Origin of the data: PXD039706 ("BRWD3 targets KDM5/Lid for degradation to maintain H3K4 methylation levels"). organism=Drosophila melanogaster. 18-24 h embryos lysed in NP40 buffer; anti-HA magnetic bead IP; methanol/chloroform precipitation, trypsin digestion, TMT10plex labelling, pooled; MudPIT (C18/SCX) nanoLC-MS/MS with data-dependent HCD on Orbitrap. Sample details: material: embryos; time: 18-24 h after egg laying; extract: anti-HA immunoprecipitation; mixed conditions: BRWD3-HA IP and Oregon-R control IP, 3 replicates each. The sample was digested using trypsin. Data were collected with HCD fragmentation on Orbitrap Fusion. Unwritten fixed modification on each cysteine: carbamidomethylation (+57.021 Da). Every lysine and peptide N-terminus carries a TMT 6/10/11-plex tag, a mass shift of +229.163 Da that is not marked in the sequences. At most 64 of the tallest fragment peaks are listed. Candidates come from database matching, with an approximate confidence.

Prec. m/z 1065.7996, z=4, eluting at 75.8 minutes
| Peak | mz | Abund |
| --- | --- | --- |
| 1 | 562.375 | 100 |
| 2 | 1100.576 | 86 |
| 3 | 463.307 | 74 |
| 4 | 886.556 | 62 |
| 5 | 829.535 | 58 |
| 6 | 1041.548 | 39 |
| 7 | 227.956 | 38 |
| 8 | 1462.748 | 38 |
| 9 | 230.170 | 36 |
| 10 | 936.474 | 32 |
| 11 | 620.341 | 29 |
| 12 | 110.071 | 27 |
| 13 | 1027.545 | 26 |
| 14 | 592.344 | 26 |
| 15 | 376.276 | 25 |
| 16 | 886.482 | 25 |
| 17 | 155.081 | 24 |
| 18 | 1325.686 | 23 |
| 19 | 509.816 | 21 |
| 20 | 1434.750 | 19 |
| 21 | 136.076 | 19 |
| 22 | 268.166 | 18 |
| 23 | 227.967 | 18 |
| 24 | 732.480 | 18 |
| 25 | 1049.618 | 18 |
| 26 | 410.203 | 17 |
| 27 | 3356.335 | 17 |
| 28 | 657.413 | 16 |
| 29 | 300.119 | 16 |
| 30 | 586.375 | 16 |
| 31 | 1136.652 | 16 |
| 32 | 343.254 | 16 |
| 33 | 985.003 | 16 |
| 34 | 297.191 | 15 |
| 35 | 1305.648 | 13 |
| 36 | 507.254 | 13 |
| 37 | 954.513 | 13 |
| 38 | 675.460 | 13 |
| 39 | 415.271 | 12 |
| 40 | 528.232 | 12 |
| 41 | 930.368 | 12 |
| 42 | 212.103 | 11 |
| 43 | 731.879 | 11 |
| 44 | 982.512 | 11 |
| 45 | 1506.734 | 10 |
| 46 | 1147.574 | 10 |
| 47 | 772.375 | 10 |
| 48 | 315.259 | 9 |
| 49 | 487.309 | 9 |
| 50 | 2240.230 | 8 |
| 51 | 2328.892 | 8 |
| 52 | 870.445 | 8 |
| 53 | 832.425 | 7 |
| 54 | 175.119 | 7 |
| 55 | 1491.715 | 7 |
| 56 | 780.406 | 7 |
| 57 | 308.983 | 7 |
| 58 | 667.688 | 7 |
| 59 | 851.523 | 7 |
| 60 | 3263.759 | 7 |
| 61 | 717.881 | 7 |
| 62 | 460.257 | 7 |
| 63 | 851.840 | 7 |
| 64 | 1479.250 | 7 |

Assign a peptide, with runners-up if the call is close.
IGSVAGGDVDPQHPPTNPIPDSLDTGEDLSYGPGIVSK 99%

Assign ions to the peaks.
ion	m/z
imm H	110.07
imm Y	136.08
internal GP	155.08
internal NP	212.10
intact tag	230.17
internal PGI	268.17
internal PDS	300.12
a1	315.26
b1	343.25
y1	376.28
internal PPTN	410.20
y6++	415.27
y2	463.31
b3	487.31
internal PPTNP	507.25
internal PDSLD	528.23
y3	562.38
b4	586.38
internal PPTNPI	620.34
b5	657.41
y4	675.46
b13++	731.88
y5	732.48
b14++	780.41
y6	829.54
b16-H2O++	870.45
b8	886.48
y7	886.56
b17++	936.47
b18++	985.00
b19++	1041.55
y8	1049.62
b10	1100.58
y9	1136.65
b21++	1147.57
b12	1325.69
a13	1434.75
b13	1462.75

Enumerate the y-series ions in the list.
y1, y2, y3, y4, y5, y6, y7, y8 and y9.

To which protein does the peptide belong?
Bifocal, isoform F (bif, M9PHA0), residues 316 to 353.

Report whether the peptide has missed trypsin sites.
No.